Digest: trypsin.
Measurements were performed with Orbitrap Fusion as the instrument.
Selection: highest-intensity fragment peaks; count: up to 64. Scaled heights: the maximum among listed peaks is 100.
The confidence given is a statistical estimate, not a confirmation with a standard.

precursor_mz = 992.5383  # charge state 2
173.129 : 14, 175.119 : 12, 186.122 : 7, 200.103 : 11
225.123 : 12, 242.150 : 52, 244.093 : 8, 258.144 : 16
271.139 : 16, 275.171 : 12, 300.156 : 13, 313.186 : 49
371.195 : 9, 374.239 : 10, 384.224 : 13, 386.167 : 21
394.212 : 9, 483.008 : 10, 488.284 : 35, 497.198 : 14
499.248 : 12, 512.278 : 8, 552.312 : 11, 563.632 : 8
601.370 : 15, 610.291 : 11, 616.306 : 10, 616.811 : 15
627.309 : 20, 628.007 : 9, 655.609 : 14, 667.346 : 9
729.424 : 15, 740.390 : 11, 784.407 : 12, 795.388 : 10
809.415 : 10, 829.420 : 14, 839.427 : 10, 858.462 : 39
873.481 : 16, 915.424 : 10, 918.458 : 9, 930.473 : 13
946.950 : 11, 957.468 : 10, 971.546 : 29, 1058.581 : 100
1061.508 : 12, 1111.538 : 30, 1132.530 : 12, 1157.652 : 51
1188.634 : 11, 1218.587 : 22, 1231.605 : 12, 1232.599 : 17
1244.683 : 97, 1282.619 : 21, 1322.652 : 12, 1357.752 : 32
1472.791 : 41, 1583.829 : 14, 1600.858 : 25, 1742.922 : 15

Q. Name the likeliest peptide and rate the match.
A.
* IQAAQDLSVSLEQLNVQK (0.99)

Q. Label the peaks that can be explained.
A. 200.103 is internal QA, 225.123 is b2-NH3, 242.150 is b2, 244.093 is internal QD, 258.144 is y2-NH3, 271.139 is internal QAA, 275.171 is y2, 313.186 is b3, 371.195 is internal LEQ, 374.239 is y3, 384.224 is b4, 386.167 is internal AAQD, 488.284 is y4, 512.278 is b5, 601.370 is y5, 627.309 is b6, 729.424 is y6, 740.390 is b7, 809.415 is b8-H2O, 858.462 is y7, 971.546 is y8, 1058.581 is y9, 1157.652 is y10, 1244.683 is y11, 1472.791 is y13, 1583.829 is y14-NH3, 1600.858 is y14, 1742.922 is y16

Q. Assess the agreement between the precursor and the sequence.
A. By calculation the m/z is 992.5391, which means an error of -0.8 ppm.

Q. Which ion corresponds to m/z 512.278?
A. The m/z 512.278 peak is b5, meaning the first 5 residues (IQAAQ), charge 1+.